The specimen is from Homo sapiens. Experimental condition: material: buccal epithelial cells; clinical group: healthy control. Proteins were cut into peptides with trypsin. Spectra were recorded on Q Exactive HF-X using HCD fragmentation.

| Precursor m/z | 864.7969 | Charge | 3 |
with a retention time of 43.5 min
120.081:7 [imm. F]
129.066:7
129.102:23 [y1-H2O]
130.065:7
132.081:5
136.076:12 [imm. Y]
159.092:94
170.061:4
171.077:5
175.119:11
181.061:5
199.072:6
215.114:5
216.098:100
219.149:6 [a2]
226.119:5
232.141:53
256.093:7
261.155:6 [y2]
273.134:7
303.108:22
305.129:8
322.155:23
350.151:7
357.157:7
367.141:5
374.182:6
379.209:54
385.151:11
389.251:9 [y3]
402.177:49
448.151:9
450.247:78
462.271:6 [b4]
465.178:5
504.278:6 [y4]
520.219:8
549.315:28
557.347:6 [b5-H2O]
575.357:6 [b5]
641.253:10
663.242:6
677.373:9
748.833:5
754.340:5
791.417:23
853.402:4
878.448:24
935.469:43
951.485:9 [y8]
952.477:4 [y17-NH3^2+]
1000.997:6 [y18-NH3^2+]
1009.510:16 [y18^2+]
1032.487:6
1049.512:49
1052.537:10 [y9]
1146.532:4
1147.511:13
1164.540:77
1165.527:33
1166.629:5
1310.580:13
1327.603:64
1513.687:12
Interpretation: VFKSLPGQNEDLVLTGYQVDKNK
Confidence: highly likely
PTMs: none; Molecular formula: C116H186N30O37; Intensity explained: 11%; Protein: Cystatin-A (CSTA, P01040); Precursor neutral mass: 2591.369 Da